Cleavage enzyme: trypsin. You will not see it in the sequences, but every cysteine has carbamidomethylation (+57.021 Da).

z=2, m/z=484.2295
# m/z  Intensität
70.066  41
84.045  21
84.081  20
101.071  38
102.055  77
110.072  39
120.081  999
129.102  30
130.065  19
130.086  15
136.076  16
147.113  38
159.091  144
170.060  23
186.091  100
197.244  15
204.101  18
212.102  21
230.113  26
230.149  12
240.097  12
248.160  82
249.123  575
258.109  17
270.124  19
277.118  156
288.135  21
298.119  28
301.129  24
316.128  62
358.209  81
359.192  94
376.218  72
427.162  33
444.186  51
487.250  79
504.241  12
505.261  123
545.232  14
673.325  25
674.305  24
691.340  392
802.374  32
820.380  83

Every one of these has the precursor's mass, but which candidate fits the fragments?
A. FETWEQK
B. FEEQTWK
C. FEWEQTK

FEWEQTK, candidate C. Matched b and y ions: 4 for A, 4 for B and 7 for C.

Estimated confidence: very strong, 99%
Fragment annotation:
84.045 → immonium E-18
84.081 → immonium K-17
101.071 → immonium Q
102.055 → immonium E
120.081 → immonium F
129.102 → y1-18
130.086 → y1-17
147.113 → y1
159.091 → immonium W
212.102 → internal-QT-18
230.113 → internal-QT
230.149 → y2-18
240.097 → internal-EQ-18
248.160 → y2
249.123 → a2
258.109 → internal-EQ
277.118 → b2
288.135 → internal-EW-28
298.119 → internal-EW-18
316.128 → internal-EW
358.209 → y3-18
359.192 → y3-17
376.218 → y3
444.186 → internal-WEQ
487.250 → y4-18
505.261 → y4
545.232 → internal-WEQT
673.325 → y5-18
691.340 → y5
802.374 → y6-18
820.380 → y6